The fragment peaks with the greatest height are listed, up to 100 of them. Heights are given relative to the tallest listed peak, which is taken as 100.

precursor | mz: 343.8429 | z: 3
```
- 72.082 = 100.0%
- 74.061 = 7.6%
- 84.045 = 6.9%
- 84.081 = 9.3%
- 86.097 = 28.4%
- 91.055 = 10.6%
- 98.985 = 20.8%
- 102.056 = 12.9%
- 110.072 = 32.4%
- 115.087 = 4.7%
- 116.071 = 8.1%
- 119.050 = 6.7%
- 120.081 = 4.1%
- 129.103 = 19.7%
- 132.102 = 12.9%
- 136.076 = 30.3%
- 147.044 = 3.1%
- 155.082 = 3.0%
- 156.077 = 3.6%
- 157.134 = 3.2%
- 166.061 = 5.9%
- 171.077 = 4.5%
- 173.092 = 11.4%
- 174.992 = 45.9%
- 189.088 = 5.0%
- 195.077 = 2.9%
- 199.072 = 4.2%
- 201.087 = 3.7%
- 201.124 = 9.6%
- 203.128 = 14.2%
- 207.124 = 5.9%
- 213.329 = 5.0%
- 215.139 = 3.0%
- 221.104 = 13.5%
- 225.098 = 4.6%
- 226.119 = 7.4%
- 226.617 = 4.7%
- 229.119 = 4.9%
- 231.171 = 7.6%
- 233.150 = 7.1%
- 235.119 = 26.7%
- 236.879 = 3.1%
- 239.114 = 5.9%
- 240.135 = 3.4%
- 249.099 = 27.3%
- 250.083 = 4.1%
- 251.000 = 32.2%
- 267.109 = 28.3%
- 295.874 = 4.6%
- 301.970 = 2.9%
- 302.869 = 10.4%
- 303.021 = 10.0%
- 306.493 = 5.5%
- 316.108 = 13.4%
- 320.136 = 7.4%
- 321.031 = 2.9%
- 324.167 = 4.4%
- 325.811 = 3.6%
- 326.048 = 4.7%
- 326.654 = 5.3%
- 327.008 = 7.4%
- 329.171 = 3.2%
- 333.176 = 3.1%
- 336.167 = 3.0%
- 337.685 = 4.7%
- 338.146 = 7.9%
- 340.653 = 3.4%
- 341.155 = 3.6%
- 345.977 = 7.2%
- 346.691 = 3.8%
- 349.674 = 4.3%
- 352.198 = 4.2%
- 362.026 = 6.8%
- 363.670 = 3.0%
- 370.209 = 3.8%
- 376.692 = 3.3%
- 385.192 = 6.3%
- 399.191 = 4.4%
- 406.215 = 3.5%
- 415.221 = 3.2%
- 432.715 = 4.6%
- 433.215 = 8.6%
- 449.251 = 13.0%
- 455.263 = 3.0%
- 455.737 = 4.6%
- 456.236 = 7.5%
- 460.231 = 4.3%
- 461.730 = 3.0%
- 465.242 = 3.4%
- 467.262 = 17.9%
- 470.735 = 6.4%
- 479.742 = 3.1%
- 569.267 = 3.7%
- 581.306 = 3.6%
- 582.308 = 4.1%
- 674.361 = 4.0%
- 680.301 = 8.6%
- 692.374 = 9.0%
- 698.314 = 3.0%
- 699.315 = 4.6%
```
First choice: AEHPQPHTL
Posterior probability: 99%
Molecular formula: C45H68N14O14 | Theoretical neutral mass: 1028.5039 Da | Mass error: +2.8 ppm | Bond coverage: 7 of 8 | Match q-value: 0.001 | Protein: Laminin subunit alpha-5 (LAMA5, O15230) | Location: 3459-3467 | Organism: Homo sapiens | Precursor neutral mass: 1028.507 Da
Peak annotations: 74.061 imm(T) | 84.045 imm(E-H2O) | 86.097 imm(L/I) | 102.056 imm(E) | 110.072 imm(H) | 132.102 y1 | 173.092 a2 | 201.087 b2 | 215.139 y2-H2O | 233.150 y2 | 320.136 b3-H2O | 336.167 int(PHT) | 337.685 y6-H2O(2+) | 338.146 b3 | 346.691 y6(2+) | 352.198 y3-H2O | 370.209 y3 | 399.191 b7(2+) | 406.215 y7-H2O(2+) | 415.221 y7(2+) | 449.251 y4-H2O | 460.231 int(HPQP) | 467.262 y4 | 470.735 y8-H2O(2+) | 479.742 y8(2+) | 674.361 y6-H2O | 692.374 y6

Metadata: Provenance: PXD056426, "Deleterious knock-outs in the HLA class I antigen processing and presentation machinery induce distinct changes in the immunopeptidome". Material from Homo sapiens was analysed. Sample conditions: strain: HAP1; material: cultured cells; extract: HLA class I immunopeptides (W6/32 immunoprecipitation). No protease was added before measurement. Instrument and fragmentation method: Q Exactive HF, HCD.